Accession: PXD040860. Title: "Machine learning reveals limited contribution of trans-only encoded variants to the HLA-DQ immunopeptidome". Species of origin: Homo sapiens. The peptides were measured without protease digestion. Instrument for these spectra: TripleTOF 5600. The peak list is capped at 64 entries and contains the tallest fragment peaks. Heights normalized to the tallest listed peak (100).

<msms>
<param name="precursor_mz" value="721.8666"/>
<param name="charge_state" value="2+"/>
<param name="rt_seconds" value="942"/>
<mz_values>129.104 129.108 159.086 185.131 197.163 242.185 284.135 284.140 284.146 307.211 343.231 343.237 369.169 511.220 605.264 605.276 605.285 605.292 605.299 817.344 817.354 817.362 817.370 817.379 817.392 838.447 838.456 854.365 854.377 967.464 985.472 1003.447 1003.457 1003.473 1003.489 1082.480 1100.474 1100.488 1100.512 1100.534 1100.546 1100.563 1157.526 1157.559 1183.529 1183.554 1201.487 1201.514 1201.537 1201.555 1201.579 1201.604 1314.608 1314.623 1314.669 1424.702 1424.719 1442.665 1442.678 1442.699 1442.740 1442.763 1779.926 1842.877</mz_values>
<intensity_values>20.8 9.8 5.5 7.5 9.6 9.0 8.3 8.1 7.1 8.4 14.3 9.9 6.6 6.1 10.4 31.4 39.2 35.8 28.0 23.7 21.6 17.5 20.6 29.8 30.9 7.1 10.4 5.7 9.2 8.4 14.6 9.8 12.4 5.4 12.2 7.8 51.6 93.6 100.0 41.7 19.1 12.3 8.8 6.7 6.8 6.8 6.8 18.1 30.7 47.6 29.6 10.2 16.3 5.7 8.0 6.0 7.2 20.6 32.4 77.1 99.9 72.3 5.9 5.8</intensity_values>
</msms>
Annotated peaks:
y5 605.292
y7 +PD 817.370
y8 +W 1003.447
y9 +P 1100.512
y10 +T 1201.555
y11 +I 1314.623
b2 +KI 242.185
b3 +T 343.231
b7 838.447
y9-H2O 1082.480
y10-H2O 1183.529
Rank 1: KITPWPDSRDLD (prob. 99%)
Modifications: none
Elemental formula: C64H99N17O21
Calculated mass: 1441.7201 Da
Precursor error: -1.0 ppm
Organism: Homo sapiens
Measured neutral mass: 1441.719 Da